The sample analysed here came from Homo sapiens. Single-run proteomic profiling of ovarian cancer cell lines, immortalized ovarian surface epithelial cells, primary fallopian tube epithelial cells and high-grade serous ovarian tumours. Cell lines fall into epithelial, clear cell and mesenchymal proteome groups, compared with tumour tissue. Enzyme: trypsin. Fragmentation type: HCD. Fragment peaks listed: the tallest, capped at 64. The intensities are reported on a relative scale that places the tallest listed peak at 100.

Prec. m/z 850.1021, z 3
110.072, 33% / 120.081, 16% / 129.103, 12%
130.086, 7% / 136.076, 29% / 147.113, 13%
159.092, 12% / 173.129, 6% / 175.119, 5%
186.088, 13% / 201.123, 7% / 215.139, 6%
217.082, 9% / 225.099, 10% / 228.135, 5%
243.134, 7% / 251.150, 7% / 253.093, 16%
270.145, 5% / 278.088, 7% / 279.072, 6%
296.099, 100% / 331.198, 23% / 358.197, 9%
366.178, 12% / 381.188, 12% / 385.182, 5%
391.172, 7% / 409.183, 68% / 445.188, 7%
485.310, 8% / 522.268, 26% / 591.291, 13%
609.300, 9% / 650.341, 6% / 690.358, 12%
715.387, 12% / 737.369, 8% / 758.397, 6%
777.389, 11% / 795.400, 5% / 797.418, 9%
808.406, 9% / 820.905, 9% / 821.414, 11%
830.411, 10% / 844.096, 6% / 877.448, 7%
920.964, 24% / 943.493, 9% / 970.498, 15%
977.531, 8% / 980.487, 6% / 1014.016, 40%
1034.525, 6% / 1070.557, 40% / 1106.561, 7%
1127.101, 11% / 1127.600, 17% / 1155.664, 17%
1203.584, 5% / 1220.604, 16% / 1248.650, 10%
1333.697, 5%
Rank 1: (carb)-DHLLSVSLSGYINYLDRNNPSK
Match confidence: near certain
Molecular formula: C111H174N32O37
Monoisotopic mass: 2547.2718 Da
Intensity explained: 77%
Cleavages seen: 17 of 21
From protein: WD repeat-containing protein 1 (WDR1, O75083)
Position in protein: 290-311
Taxon: Homo sapiens
Matched peaks:
- 110.072: H immonium
- 129.103: y1-H2O
- 130.086: y1-NH3
- 136.076: Y immonium
- 147.113: y1
- 173.129: internal LS-CO
- 201.123: internal LS
- 228.135: internal IN
- 251.150: internal HL
- 278.088: b2-H2O
- 296.099: b2
- 331.198: y3
- 358.197: y6++
- 381.188: a3
- 391.172: b3-H2O
- 409.183: b3
- 522.268: b4
- 591.291: b5-H2O
- 609.300: b5
- 690.358: b6-H2O
- 715.387: y6
- 777.389: y13++
- 795.400: b7
- 797.418: y21+++
- 820.905: y14++
- 821.414: y14++ M+1
- 830.411: y7
- 844.096: precursor-H2O+++
- 877.448: y15++
- 920.964: y16++
- 943.493: y8
- 970.498: y17++
- 1014.016: y18++
- 1034.525: b10-H2O
- 1070.557: y19++
- 1106.561: y9
- 1127.101: y20++
- 1127.600: y20++ M+1
- 1203.584: y10-NH3
- 1220.604: y10
- 1333.697: y11